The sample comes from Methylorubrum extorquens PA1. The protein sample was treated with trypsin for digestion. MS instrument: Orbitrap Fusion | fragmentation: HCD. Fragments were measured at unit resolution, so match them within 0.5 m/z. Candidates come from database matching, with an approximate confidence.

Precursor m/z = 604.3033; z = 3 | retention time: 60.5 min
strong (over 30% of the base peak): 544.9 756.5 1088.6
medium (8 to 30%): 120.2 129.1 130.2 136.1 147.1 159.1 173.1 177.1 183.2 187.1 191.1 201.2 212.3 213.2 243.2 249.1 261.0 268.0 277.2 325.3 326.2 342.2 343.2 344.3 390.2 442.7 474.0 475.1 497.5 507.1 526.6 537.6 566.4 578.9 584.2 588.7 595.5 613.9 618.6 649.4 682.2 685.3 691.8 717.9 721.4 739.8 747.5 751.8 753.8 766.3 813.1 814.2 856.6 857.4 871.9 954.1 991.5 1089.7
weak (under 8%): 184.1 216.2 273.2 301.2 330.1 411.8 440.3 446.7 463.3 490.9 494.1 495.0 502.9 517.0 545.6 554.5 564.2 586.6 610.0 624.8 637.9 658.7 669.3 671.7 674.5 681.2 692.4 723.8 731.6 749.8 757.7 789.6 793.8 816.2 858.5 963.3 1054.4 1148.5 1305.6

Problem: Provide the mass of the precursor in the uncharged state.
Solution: 1809.888 Da [(m/z − 1.00728) × 3].

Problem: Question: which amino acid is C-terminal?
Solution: Lysine, i.e. K.

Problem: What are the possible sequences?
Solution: VSIEFFPPKTEEMEK (firm, 99%)

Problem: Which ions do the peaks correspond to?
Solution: y1 (147.1); y6 (766.3); y8 (991.5); y9 (1088.6); y9²⁺ (544.9); y10²⁺ (618.6); y11²⁺ (691.8); y12²⁺ (756.5); y13²⁺ (813.1); y14²⁺ (856.6); b2 (187.1); y1-H2O (129.1); y3-NH3 (390.2); a2 (159.1); immonium F (120.2); y9+i (1089.7)

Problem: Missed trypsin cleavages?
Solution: Cleavage did not occur after K9; the total is 1.

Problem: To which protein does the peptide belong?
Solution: Methylenetetrahydrofolate reductase (Mchl_1881, B7KV73), residues 19 to 33.

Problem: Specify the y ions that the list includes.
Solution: y1, y6, y8, y9, y10, y11, y12, y13 and y14.